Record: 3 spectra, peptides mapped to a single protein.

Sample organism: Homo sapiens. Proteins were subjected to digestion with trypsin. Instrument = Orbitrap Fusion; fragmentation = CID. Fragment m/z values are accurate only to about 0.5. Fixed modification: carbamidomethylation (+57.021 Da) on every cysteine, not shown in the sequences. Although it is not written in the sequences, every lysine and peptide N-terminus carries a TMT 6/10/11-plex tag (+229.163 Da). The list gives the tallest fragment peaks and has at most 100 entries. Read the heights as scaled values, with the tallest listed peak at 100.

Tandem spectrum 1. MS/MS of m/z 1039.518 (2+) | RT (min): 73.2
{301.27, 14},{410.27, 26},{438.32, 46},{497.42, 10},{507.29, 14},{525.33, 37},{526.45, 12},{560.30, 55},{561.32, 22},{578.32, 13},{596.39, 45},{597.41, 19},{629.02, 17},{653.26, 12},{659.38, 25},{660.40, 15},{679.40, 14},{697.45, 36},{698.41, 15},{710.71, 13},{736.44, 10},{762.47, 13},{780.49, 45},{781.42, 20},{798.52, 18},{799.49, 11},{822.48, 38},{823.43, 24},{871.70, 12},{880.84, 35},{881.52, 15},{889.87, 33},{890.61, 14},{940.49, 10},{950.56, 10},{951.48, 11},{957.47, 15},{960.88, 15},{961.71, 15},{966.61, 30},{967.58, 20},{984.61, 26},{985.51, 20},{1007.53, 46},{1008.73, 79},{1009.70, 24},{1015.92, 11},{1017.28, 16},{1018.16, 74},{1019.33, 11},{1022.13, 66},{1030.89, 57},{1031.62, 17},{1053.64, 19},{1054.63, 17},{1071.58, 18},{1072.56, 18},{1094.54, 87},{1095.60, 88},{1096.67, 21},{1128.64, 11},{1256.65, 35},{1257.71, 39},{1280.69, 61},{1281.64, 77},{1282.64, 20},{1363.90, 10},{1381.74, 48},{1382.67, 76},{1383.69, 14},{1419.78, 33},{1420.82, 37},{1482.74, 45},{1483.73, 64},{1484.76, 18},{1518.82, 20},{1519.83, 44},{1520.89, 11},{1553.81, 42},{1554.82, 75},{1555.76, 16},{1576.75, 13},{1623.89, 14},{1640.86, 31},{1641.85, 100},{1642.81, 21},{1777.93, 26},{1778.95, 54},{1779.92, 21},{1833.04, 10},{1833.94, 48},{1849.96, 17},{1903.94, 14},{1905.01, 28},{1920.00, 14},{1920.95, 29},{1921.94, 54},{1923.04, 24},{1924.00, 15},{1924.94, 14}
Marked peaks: 560.30 = y6+ | 659.38 = y7+ +V | 822.48 = y8+ +Y | 950.56 = y9+ +Q | 1007.53 = y10+ +G | 1094.54 = y11+ +S | 1280.69 = y12+ +W | 1381.74 = y13+ +T | 1482.74 = y14+ +T | 1553.81 = y15+ +A | 1640.86 = y16+ +S | 1777.93 = y17+ +H | 301.27 = b1+ +A | 438.32 = b2+ +H | 525.33 = b3+ +S | 596.39 = b4+ +A | 697.45 = b5+ +T | 798.52 = b6+ +T | 984.61 = b7+ +W | 1071.58 = b8+ +S | 1128.64 = b9+ +G | 1256.65 = b10+ +Q | 629.02 = b10++ | 1419.78 = b11+ +Y | 1518.82 = b12+ +V | 1833.04 = b16+ | 1903.94 = b17+ +A | 507.29 = b3-H2O+ | 578.32 = b4-H2O+ | 679.40 = b5-H2O+ | 780.49 = b6-H2O+ | 966.61 = b7-H2O+ | 1053.64 = b8-H2O+ | 410.27 = a2+ | 497.42 = a3+ | 1030.89 = precursor-H2O++ | 526.45 = b3+ isotope | 561.32 = y6+ isotope | 597.41 = b4+ isotope | 698.41 = b5+ isotope | 781.42 = b6-H2O+ isotope | 799.49 = b6+ isotope | 823.43 = y8+ isotope | 967.58 = b7-H2O+ isotope | 985.51 = b7+ isotope
Matches:
1. AHSATTWSGQYVGGAEAR (almost certain, 99%)

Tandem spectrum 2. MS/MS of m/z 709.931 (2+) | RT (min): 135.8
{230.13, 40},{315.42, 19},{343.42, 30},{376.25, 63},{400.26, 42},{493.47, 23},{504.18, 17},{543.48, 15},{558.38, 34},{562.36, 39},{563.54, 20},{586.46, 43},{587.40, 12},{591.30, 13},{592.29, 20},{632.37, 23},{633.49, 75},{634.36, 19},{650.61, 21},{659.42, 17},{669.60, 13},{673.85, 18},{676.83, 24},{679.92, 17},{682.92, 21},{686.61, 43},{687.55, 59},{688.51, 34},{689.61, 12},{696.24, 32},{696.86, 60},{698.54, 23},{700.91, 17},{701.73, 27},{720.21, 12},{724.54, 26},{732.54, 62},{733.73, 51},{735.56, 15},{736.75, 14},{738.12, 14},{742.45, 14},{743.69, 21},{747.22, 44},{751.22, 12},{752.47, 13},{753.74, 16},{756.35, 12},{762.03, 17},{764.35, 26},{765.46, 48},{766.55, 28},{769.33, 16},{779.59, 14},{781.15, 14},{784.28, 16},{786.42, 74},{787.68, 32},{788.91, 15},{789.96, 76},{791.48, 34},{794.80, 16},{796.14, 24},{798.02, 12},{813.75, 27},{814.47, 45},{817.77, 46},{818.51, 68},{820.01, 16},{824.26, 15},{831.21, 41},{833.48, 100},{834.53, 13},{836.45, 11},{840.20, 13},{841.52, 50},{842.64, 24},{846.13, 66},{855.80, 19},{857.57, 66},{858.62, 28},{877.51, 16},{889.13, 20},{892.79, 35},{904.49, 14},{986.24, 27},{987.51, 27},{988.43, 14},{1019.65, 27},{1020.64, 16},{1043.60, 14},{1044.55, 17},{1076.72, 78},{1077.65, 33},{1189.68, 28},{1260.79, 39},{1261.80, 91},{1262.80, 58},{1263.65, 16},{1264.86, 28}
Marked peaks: 376.25 = y1+ +K | 562.36 = y2+ +W | 633.49 = y3+ +A | 732.54 = y4+ +V | 833.48 = y5+ +T | 1019.65 = y6+ +W | 1076.72 = y7+ +G | 343.42 = b1+ +L | 400.26 = b2+ +G | 586.46 = b3+ +W | 687.55 = b4+ +T | 786.42 = b5+ +V | 857.57 = b6+ +A | 1043.60 = b7+ +W | 315.42 = a1+ | 558.38 = a3+ | 700.91 = precursor-H2O++ | 587.40 = b3+ isotope | 634.36 = y3+ isotope | 688.51 = b4+ isotope | 834.53 = y5+ isotope | 858.62 = b6+ isotope | 1020.64 = y6+ isotope | 1077.65 = y7+ isotope
Matches:
1. LGWTVAWK (almost certain, 99%)

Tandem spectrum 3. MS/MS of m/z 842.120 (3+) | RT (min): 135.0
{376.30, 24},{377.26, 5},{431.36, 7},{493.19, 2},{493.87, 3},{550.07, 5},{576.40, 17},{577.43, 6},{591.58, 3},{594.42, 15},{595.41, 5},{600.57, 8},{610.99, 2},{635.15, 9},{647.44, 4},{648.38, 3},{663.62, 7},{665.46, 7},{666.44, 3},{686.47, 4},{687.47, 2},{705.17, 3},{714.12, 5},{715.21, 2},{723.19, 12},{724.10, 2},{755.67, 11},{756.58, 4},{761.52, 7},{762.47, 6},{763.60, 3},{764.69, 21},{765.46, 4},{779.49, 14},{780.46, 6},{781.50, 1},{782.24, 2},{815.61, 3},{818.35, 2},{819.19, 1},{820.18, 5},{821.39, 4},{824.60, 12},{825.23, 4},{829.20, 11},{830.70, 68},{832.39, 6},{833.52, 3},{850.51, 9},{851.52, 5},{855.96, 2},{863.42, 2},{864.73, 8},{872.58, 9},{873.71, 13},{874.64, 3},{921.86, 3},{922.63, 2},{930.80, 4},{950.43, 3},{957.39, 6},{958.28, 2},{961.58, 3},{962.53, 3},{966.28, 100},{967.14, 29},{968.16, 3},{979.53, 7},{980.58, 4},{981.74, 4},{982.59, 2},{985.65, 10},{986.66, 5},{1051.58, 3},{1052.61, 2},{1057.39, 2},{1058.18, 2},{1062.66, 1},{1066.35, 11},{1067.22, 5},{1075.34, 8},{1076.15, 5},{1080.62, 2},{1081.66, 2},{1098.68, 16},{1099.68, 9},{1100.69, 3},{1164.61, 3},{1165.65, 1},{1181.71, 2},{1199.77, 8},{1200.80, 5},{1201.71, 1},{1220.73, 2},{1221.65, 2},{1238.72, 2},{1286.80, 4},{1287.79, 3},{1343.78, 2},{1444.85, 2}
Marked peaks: 376.30 = y1+ +K | 594.42 = y2+ +W[Dioxidation] | 665.46 = y3+ +A | 779.49 = y4+ +N | 850.51 = y5+ +A | 979.53 = y6+ +E | 1080.62 = y7+ +T | 1238.72 = y9+ +GT | 686.47 = b4+ | 872.58 = b5+ +W | 985.65 = b6+ +L | 1098.68 = b7+ +L | 1199.77 = b8+ +T | 600.57 = b8++ | 1286.80 = b9+ +S | 1343.78 = b10+ +G | 1444.85 = b11+ +T | 723.19 = b11++ | 873.71 = b14++ +TEA | 966.28 = b16++ +NA | 1075.34 = b17++ +W[Dioxidation] | 576.40 = y2-H2O+ | 647.44 = y3-H2O+ | 961.58 = y6-H2O+ | 1164.61 = y8-NH3+ | 635.15 = b9-H2O++ | 764.69 = b12-H2O++ | 829.20 = b13-H2O++ | 1066.35 = b17-H2O++ | 377.26 = y1+ isotope | 595.41 = y2+ isotope | 666.44 = y3+ isotope | 687.47 = b4+ isotope | 780.46 = y4+ isotope | 851.52 = y5+ isotope | 980.58 = y6+ isotope | 986.66 = b6+ isotope | 1099.68 = b7+ isotope | 1165.65 = y8-NH3+ isotope | 1200.80 = b8+ isotope | 1287.79 = b9+ isotope
Matches:
1. INTQWLLTSGTTEANAW[Dioxidation]K (highly likely, 90%)

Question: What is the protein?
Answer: Streptavidin (P22629, Streptomyces avidinii).

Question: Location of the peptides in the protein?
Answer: LGWTVAWK (97-104), AHSATTWSGQYVGGAEAR (110-127), INTQWLLTSGTTEANAWK (128-145).

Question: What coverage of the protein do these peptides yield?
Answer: The sequence coverage is 44 of 183 residues, equal to 24%.